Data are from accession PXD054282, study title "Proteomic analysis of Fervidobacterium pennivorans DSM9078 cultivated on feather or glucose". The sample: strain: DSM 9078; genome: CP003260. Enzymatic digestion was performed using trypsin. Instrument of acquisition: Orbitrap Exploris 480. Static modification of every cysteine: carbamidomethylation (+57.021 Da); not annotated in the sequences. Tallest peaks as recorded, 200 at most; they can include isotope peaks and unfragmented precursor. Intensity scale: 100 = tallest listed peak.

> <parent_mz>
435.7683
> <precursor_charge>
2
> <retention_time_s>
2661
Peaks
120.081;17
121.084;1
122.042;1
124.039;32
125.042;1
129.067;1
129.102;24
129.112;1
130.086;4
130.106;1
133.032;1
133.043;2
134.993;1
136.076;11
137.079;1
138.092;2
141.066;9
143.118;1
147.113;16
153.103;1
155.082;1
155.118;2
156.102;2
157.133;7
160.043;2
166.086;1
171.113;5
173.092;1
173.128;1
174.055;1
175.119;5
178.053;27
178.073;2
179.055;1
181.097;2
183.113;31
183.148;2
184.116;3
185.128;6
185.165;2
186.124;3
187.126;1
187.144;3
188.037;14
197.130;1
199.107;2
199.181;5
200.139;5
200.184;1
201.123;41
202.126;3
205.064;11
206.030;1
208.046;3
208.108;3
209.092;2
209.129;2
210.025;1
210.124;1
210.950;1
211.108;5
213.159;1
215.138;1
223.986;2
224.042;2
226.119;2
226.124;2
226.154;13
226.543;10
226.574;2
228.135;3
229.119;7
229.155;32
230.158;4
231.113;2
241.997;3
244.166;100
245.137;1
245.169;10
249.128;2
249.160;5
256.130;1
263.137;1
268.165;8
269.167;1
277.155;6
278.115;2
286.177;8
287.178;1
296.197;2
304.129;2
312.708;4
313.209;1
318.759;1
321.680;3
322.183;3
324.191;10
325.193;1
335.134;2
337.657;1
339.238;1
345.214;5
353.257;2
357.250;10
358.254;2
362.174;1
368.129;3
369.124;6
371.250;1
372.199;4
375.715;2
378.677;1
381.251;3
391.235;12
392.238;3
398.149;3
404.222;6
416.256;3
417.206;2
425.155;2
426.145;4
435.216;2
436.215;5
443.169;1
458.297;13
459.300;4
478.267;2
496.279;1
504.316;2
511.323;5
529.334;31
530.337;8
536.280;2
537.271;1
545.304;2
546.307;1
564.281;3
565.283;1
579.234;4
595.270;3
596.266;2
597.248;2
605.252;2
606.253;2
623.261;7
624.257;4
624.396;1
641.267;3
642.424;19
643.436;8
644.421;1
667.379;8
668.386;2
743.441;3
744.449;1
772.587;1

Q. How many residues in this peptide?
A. Number of residues: 8.

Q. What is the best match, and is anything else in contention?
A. EVLATLPK
Estimated confidence: 0.99

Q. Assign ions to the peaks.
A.
- y1, 147.113
- y2, 244.166
- y3, 357.250
- y4, 458.297
- y5, 529.334
- y6, 642.424
- y7^2+, 371.250
- b2, 229.119
- y1-H2O, 129.102
- y1-NH3, 130.086
- y2-H2O, 226.154
- y3-H2O, 339.238
- y5-H2O, 511.323
- y6-H2O^2+, 312.708
- b2-H2O, 211.108
- b3-H2O, 324.191
- b5-H2O, 496.279
- a2, 201.123
- int LAT-H2O, 268.165
- int LAT, 286.177
- y1-H2O isotope, 130.106
- a2 isotope, 202.126
- y2 isotope, 245.169
- int LAT-H2O isotope, 269.167
- int LAT isotope, 287.178
- y6-H2O^2+ isotope, 313.209
- b3-H2O isotope, 325.193
- y3 isotope, 358.254
- y4 isotope, 459.300
- y5 isotope, 530.337